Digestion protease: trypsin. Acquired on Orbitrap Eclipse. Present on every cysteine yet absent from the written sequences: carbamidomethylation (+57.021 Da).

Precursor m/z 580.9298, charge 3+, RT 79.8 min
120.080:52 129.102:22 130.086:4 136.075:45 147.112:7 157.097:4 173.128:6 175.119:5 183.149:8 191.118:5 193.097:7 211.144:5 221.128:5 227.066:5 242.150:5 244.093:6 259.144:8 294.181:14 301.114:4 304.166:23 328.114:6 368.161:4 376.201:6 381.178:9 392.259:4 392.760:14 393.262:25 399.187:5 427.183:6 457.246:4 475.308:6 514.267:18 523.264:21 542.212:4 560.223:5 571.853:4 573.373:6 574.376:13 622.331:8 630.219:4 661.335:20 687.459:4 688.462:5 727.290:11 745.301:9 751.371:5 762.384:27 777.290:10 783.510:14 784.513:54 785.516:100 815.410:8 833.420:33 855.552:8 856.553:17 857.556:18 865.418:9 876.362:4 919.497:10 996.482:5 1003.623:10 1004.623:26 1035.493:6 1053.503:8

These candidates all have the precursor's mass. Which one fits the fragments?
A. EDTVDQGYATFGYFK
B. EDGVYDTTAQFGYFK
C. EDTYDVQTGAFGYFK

Result: A, EDTVDQGYATFGYFK. Looking at matched b and y ions, we get 11 for A, 5 for B and 5 for C.

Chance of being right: 99%
Peak annotations: Imm-F (120.080), Imm-Y (136.075), y7 (833.420), y6 (762.384), y1-H2O (129.102), y5 (661.335), y4 (514.267), y2 (294.181), b7-H2O (727.290), b7 (745.301), y9 (1053.503), y7-H2O (815.410), y1 (147.112), b4-H2O (427.183), b3-H2O (328.114), y9-H2O (1035.493), y8 (996.482), b5 (560.223), b2-H2O (227.066), int. FGY (368.161), b5-H2O (542.212), y3 (457.246), int. DQG (301.114), y1-NH3 (130.086)